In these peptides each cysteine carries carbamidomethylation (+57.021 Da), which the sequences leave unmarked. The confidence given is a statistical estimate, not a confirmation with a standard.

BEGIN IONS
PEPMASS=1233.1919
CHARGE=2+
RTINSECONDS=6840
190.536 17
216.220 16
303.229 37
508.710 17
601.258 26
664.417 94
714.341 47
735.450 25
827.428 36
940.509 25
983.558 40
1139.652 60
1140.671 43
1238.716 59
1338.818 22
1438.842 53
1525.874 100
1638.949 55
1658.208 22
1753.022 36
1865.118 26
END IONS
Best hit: ADSQAQLLLSTVVGVFTAPGLHLK (prob. 0.90)
Modifications: none
Monoisotopic mass: 2464.3690 Da
Residues whose order the peaks leave open: A1-Q6, T11-V12, G14-V15, F16-T17, P19-K24
What each peak is:
* 601.26 = b6
* 664.42 = y6
* 714.34 = b7
* 735.45 = y7
* 827.43 = b8
* 940.51 = b9
* 983.56 = y9
* 1139.65 = y11
* 1238.72 = y12
* 1438.84 = y14
* 1525.87 = y15
* 1638.95 = y16
* 1865.12 = y18

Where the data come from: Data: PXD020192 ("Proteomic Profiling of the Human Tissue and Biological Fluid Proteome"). The sample analysed here came from Homo sapiens. Experimental condition: material: medulla oblongata; clinical group: normal. Digestion enzyme: trypsin. Acquired on Q Exactive HF with HCD.